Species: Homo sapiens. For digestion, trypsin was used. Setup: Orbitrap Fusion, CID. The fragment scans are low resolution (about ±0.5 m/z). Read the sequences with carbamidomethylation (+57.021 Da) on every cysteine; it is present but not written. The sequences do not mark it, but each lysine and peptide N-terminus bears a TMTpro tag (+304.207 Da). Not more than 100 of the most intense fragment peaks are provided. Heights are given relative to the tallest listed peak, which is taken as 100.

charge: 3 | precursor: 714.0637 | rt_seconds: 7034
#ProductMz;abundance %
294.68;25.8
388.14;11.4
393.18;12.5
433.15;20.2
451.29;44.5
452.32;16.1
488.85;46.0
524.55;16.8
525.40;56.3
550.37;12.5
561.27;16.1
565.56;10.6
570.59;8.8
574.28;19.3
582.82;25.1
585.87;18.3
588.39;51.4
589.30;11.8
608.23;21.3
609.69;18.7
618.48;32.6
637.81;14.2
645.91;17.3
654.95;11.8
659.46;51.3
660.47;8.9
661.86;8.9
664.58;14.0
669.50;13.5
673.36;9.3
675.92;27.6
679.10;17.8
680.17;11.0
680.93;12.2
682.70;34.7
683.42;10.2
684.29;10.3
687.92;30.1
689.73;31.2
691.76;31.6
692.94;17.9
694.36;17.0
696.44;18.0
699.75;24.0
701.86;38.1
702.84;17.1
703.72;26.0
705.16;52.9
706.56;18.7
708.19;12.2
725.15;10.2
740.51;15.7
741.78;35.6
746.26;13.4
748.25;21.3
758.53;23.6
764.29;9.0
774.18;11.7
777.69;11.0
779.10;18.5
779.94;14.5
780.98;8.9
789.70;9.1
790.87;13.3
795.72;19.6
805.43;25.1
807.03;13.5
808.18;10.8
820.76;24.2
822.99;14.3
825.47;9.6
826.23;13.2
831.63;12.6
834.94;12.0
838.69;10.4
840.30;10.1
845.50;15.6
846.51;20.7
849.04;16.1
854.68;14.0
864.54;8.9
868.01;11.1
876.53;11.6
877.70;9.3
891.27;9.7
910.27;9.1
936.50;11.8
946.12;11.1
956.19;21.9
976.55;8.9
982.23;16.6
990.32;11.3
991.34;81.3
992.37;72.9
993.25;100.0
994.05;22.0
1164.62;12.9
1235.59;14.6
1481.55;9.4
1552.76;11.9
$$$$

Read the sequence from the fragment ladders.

The precursor has m/z 714.0637 and charge 3+, which gives a neutral mass of 2139.169 Da.

y ions in order from the C-terminus, measured from water plus a proton (19.018):
y1 451.29: +432.27 = K(+304.21)
y2 588.39: +137.10 = H
y3 659.46: +71.07 = A
y4 758.53: +99.07 = V
y6 976.55: +218.02 = a mass that would fit A + F, or A + M(+15.99), or M + S
MH+ exceeds the last y ion by 1163.63, corresponding to a stretch that the mass alone does not identify

b ladder, read from the N-terminal end, beginning with a proton (1.007):
b1 433.15: +432.14 = Q with the terminal +304.21
b2 561.27: +128.12 = Q
b(n) 936.50: +375.23 = a stretch that the mass alone does not identify
b(n) 1164.62: +228.12 = a mass that would fit D + L/I, or E + V, or M + P, or N + N
b(n) 1235.59: +70.97 = A
b(n) 1552.76: +317.17 = a mass that would fit M + W
From: last b ion; to: whole peptide (MH+ - H2O); difference: 569.41 = a mass that would fit H + K(+304.21)

Given the precursor mass, the b ion at 1235.59 and the y ion at 758.53 break bonds that are 147.06 apart: F

That gives QQ{375.23}{228.12}AFVAHK; these steps do not settle the rest.

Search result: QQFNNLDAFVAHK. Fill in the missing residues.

375.23 Da is FNN, whose residues add up to 375.154.
228.12 Da is LD, whose residues add up to 228.111.
Peptide mass: 2139.172 Da (calculated).

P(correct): 99%
Assigned peaks:
451.29 → y1 +K
588.39 → y2 +H
659.46 → y3 +A
758.53 → y4 +V
976.55 → y6 +AF
488.85 → y6++
854.68 → y12++
433.15 → b1 +Q
561.27 → b2 +Q
936.50 → b5 +FNN
525.40 → b6++ +L
1164.62 → b7 +D
582.82 → b7++
1235.59 → b8 +A
618.48 → b8++
691.76 → b9++ +F
741.78 → b10++ +V
1552.76 → b11 +A
740.51 → y4-H2O
805.43 → b4-NH3
845.50 → b12++ or y12-H2O++
452.32 → y1 isotope
589.30 → y2 isotope
660.47 → y3 isotope